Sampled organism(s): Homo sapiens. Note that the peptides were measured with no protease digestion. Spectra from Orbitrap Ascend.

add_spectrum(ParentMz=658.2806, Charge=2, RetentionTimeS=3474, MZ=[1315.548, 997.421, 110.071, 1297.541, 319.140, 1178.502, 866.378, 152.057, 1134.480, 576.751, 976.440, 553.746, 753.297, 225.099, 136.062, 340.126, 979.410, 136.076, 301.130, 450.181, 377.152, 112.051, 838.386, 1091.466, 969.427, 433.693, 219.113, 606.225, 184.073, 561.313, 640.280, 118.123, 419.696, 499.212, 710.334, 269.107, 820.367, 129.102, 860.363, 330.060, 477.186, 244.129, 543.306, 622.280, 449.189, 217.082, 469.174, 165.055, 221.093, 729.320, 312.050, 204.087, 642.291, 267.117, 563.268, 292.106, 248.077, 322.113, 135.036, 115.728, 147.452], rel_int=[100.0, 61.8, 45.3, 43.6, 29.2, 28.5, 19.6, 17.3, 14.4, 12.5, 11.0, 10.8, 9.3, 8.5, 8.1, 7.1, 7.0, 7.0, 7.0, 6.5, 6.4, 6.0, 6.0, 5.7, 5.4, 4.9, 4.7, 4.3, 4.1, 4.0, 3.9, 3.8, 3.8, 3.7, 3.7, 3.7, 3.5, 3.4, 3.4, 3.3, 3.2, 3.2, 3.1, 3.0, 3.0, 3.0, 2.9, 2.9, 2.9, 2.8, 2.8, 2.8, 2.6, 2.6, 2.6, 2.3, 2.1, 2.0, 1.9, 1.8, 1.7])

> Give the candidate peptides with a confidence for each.
HSDHEFLMHY
Posterior probability: 99%

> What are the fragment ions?
319.140: y2 | 450.181: y3 | 563.268: y4 | 710.334: y5 | 976.440: y7 | 1091.466: y8 | 1178.502: y9 | 225.099: b2 | 340.126: b3 | 477.186: b4 | 606.225: b5 | 753.297: b6 | 377.152: b6(2+) | 866.378: b7 | 433.693: b7(2+) | 997.421: b8 | 499.212: b8(2+) | 1134.480: b9 | 301.130: y2-H2O | 322.113: b3-H2O | 979.410: b8-H2O | 449.189: a4 | 838.386: a7 | 969.427: a8 | 1315.548: precursor | 269.107: internal MH | 110.071: imm. H | 136.076: imm. Y

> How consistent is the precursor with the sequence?
The theoretical m/z is 658.2799, which gives an error of +1.1 ppm.

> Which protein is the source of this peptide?
Arylsulfatase L (ARSL, P51690), residues 447 to 456.